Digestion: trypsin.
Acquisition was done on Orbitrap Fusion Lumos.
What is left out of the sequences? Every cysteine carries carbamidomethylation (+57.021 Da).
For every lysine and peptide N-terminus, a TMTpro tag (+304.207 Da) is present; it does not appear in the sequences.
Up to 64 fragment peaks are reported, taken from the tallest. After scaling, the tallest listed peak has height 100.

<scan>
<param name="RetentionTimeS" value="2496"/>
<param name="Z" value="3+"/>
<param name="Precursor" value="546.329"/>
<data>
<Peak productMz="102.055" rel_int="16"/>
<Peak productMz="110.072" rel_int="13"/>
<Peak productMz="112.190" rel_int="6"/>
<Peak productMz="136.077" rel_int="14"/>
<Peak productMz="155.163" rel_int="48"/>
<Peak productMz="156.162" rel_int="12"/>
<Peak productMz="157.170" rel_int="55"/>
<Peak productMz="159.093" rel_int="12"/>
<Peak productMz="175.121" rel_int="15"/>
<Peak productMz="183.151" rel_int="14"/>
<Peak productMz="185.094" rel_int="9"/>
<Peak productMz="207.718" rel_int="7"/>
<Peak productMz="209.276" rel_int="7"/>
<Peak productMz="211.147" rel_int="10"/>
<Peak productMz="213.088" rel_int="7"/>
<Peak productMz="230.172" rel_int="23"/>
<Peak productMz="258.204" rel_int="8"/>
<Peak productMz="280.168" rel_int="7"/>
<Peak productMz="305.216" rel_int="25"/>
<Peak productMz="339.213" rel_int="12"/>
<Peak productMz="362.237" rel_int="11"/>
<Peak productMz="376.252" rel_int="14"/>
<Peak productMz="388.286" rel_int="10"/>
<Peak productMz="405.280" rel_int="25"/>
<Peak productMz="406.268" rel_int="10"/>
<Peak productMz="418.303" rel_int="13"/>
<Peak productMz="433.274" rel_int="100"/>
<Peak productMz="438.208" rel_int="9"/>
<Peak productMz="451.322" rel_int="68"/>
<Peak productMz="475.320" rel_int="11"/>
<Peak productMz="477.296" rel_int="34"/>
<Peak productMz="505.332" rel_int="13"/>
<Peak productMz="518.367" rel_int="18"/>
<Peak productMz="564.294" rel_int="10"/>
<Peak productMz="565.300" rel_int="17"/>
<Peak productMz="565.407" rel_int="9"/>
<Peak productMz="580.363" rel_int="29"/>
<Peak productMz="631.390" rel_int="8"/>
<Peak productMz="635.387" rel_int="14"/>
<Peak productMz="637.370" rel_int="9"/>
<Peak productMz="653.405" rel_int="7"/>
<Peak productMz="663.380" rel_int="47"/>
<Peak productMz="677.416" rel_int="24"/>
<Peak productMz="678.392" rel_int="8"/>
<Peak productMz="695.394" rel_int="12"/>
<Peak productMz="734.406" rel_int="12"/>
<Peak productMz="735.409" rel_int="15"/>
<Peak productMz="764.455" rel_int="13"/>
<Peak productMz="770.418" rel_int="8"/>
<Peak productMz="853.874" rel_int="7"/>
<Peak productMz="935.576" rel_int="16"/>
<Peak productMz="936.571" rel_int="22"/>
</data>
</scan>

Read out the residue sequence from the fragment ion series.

With m/z 546.329 and charge 3+, the precursor has a neutral mass of 1635.965 Da.

For the y series, read from the C-terminus and start from water plus a proton (19.018):
y1 451.322: +432.304 = K(+304.21)
y2 580.363: +129.041 = E
y3 677.416: +97.053 = P
y4 764.455: +87.039 = S
Delta mass, final y ion to intact peptide (MH+): 872.52 = an open gap

b ladder from the N-terminus, baseline proton = 1.007:
b1 376.252: +375.245 = A with the terminal +304.21
b2 477.296: +101.044 = T
b3 663.380: +186.084 = W

From b 663.380, y 764.455 and the neutral mass: 210.14 = perhaps L/I + P (order unknown)

These steps get as far as ATW{210.14}SPEK, leaving the gaps open.

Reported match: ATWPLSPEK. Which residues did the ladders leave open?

- PL: calculated 210.137, observed 210.14
Its calculated mass is 1635.948 Da, and the precursor gives 1635.965.

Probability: 0.90
Matched peaks:
m/z 451.32: y1+
m/z 663.38: b3+
m/z 477.30: b2+
m/z 580.36: y2+
m/z 305.22: whole tag
m/z 677.42: y3+
m/z 102.06: imm E
m/z 376.25: b1+
m/z 635.39: a3+
m/z 764.46: y4+
m/z 339.21: y3++
m/z 159.09: imm W